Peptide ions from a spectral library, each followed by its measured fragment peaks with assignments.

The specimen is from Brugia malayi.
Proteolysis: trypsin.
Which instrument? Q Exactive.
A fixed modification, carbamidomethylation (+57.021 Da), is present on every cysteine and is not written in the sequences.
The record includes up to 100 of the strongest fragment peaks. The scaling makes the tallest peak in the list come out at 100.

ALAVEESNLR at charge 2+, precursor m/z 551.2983
100.076=6
101.071=10
102.055=23 "imm E"
112.087=4 "imm R-NH3"
115.087=6
116.071=7
127.087=6
129.102=9
130.086=7
136.076=5
138.091=9
139.051=4
139.087=5
142.122=4
143.081=6
143.118=30 "int(AV-CO)"
145.097=13
147.113=11
155.081=5
156.102=8
156.113=4
157.061=3
157.097=5
157.133=100 "a2"
158.092=10 "y1-NH3"
167.081=6
169.061=5
169.097=4
171.113=21 "int(AV)"
171.149=6
173.092=18
175.119=36 "y1"
183.113=29
185.092=8
185.128=90 "b2"
197.128=7
199.071=4
200.139=5 "int(NL-CO)"
201.123=61 "int(VE-CO)"
202.082=9 "int(SN)"
211.108=11 "int(VE-H2O)"
211.144=7
213.087=4
228.134=10 "int(NL)"
229.118=16 "int(VE)"
241.082=6 "int(EE-H2O)"
244.129=4
246.156=5
256.153=4
256.165=47 "b3"
259.092=5 "int(EE)"
266.150=4
268.129=8
268.165=4
271.176=4 "y2-NH3"
286.176=7
288.203=7 "y2"
294.144=10
312.155=17
327.238=8 "a4"
330.166=8
337.188=4
355.234=5 "b4"
357.211=4
365.182=10 "y6-H2O²⁺"
371.156=6
383.192=13
385.171=8
408.591=4
416.262=6
423.718=6 "y7²⁺"
424.180=4
440.930=4
442.194=4
459.237=4 "y8²⁺"
462.230=5
463.223=4
489.279=19 "y4"
489.650=3
496.274=4
499.253=4
514.283=3
515.282=6
517.260=10
524.215=4
542.295=5 "p-H2O²⁺"
545.304=5
566.295=4
600.309=5 "y5-H2O"
618.320=34 "y5"
632.298=6
701.382=5
729.355=7 "y6-H2O"
747.362=90 "y6"
786.446=7
846.430=40 "y7"
873.468=9
912.511=3
917.468=74 "y8"
1071.147=4
Probability: 99%

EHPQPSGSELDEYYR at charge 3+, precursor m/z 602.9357
101.071=4 "imm Q"
102.055=38 "a1"
104.053=5
110.071=16 "imm H"
115.050=5
115.087=14
116.071=7
120.081=4
129.066=4
129.102=22
130.050=6
130.086=7
136.075=47 "imm Y"
147.113=12
157.097=4 "int(PS-CO)"
157.133=100
158.092=9 "y1-NH3"
167.081=7 "int(PS-H2O)"
171.076=6
171.112=6
175.118=29 "y1"
176.081=4
183.112=3
185.092=12 "int(PS)"
185.128=56
187.071=6
197.128=6
198.123=8 "int(PQ-CO)"
199.071=8 "int(SE-H2O)"
201.123=5 "int(LD-CO)"
206.092=8
215.138=9 "int(EL-CO)"
217.081=11 "int(SE)"
217.136=5
221.103=9
225.123=4 "int(EL-H2O)"
226.118=20 "int(PQ)"
228.133=4
229.117=8 "int(LD)"
233.094=7
234.144=9
242.113=5 "int(PSG)"
243.133=9 "int(EL)"
244.092=14
245.076=11 "int(DE)"
249.097=20 "b2-H2O"
250.081=4
256.092=4
261.090=7
267.108=31 "b2"
291.165=20
299.137=7
300.197=4
311.134=4
312.154=4
314.170=32
321.154=12 "y2-NH3"
338.181=12 "y2"
346.150=5 "b3-H2O"
356.163=5
357.176=8
358.159=7 "b7-H2O²⁺"
364.160=5 "b3"
380.713=3
401.676=5 "b8-H2O²⁺"
404.249=14
408.138=4 "int(DEY)"
410.681=5 "b8²⁺"
429.702=4 "y6²⁺"
440.176=5
445.211=14
458.187=6 "int(PSGSE)"
466.197=7 "b9-H2O²⁺"
474.208=9 "b4-H2O"
475.203=7 "b9²⁺"
492.218=18 "b4"
501.244=27 "y3"
530.298=3
531.743=4 "b10²⁺"
590.312=12
591.261=4
599.385=8
612.276=4 "y4-H2O"
630.286=36 "y4"
647.333=60
683.295=4
733.326=7 "b7"
745.313=71 "y5"
760.417=30
802.343=6 "b8-H2O"
820.357=8 "b8"
858.395=23 "y6"
891.456=24
931.387=11 "b9-H2O"
949.398=27 "b9"
969.425=4 "y7-H2O"
987.440=6 "y7"
1002.485=4
1020.500=28
1131.487=4 "y9"
Probability: 99%

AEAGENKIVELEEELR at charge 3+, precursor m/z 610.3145
101.071=4 "int(AG-CO)"
102.055=86 "imm E"
110.060=5
110.071=13
115.087=4
116.070=5
120.081=7
129.066=10 "int(AG)"
129.102=46
130.049=4
130.086=4
133.043=3
136.075=6
138.054=4
141.065=5
143.117=8
147.112=4
155.081=36
158.092=11 "y1-NH3"
171.112=5
173.092=100 "a2"
175.118=35 "y1"
181.060=4
183.076=5 "b2-H2O"
183.148=4
184.107=3
187.070=11 "int(GE)"
197.128=9
199.107=3
201.086=88 "b2"
201.122=6 "int(VE-CO)"
209.091=11
212.102=4
213.086=5
213.159=5 "int(IV)"
215.138=15 "int(EL-CO)"
225.122=5 "int(EL-H2O)"
226.118=23
229.118=6 "int(VE)"
241.081=7 "int(EE-H2O)"
243.133=10 "int(EL)"
243.144=16 "int(NK)"
258.108=9 "int(EAG)"
259.091=9 "int(EE)"
271.175=5 "y2-NH3"
272.123=7 "b3"
285.009=5
288.202=38 "y2"
299.060=4
301.113=6 "int(GEN)"
326.170=4
337.150=10
342.200=4 "int(IVE)"
355.069=12
356.228=4 "int(NKI)"
372.149=7 "int(AGEN)"
372.174=4 "int(ELE)"
386.155=6
388.134=5 "int(EEE)"
388.156=3
393.209=4
394.170=6
404.165=3
407.206=3 "b8²⁺"
417.244=14 "y3"
483.216=8
501.216=3 "int(ELEE)"
521.268=4
522.954=3
525.265=3
542.291=4
546.285=28 "y4"
595.315=4
598.638=4
604.965=4
613.327=8
658.310=3
675.328=33 "y5"
686.872=3
700.321=9 "b7"
712.394=6
724.359=5
745.671=3
770.400=3 "y6-H2O"
779.406=16 "y13²⁺"
788.411=29 "y6"
795.396=3 "b8-H2O"
805.916=5 "y14-H2O²⁺"
813.406=14 "b8"
814.925=55 "y14²⁺"
841.437=3
899.439=9 "y7-H2O"
912.476=6 "b9"
917.453=34 "y7"
1016.521=48 "y8"
1018.517=3
1023.070=3
1041.509=6 "b10"
1129.608=22 "y9"
1257.701=4 "y10"
Probability: 99%